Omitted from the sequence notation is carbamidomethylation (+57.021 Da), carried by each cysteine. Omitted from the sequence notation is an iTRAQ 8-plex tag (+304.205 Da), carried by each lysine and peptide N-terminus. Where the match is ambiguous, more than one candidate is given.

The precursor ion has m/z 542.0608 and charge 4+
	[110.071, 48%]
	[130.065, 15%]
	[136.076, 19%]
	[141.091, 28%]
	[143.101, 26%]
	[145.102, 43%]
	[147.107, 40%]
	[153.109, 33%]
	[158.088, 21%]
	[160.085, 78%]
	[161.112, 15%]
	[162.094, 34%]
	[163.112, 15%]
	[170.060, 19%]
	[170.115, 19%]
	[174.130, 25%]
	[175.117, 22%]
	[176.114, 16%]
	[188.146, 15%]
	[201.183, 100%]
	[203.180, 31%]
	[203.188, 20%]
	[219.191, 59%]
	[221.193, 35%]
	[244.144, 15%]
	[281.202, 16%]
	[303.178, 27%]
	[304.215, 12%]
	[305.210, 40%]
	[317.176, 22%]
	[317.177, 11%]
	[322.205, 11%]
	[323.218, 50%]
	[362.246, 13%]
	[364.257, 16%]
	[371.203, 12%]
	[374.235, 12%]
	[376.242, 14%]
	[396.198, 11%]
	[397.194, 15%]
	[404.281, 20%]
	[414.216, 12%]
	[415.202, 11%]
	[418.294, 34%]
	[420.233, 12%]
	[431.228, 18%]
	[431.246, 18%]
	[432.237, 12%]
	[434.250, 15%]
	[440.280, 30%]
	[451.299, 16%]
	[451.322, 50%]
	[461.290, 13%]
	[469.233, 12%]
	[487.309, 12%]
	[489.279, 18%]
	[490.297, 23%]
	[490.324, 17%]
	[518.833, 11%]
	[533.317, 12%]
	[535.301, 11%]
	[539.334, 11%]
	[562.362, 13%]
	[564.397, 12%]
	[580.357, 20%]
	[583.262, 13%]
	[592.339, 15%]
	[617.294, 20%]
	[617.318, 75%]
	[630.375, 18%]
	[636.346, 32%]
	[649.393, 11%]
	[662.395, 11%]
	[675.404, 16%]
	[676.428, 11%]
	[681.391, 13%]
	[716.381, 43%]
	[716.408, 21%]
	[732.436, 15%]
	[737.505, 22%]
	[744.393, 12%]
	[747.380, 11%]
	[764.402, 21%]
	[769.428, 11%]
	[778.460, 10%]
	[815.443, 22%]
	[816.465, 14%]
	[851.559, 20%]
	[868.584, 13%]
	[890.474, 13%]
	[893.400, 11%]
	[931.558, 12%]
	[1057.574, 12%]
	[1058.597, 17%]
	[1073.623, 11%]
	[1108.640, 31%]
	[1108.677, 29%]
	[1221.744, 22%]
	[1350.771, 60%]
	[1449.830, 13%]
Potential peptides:
1) KNQELEVVWQQR (99%)
PTMs: only the fixed ones | Formula: C82[13C]14H157N27[15N]2O27 | Calculated monoisotopic mass: 2164.2214 Da | Explained intensity: 22% | Bond coverage: 11 of 11 | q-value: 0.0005 | From protein: Dynactin subunit 1 (Dctn1, Q3T9V8) | Protein positions: 361-372 | Taxon: Mus musculus | Observed mass: 2164.214 Da
Peak identities: y1 (175.117); y2 (303.178); whole tag (305.210); y3-NH3 (414.216); y3 (431.228); b3 2+ (490.297); y4 (617.318); y5 (716.381); b7-H2O 2+ (716.408); b1 (737.505); y6 (815.443); b2 (851.559); y8 (1057.574); b4 (1108.640); b5 (1221.744); b6 (1350.771); b7 (1449.830)

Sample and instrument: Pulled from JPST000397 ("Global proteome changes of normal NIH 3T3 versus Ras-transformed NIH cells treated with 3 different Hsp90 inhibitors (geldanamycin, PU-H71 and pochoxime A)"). The sample was sourced from Mus musculus. The sample: material: cultured fibroblast cells; time: 24 h treatment; medium: DMEM with 10% fetal bovine serum; mixed in run: normal NIH-3T3 and Ras-transformed NIH-3T3 cells treated with vehicle (DMSO), geldanamycin, PU-H71 or pochoxime A. Proteins were proteolysed with trypsin. Instrument: TripleTOF 5600.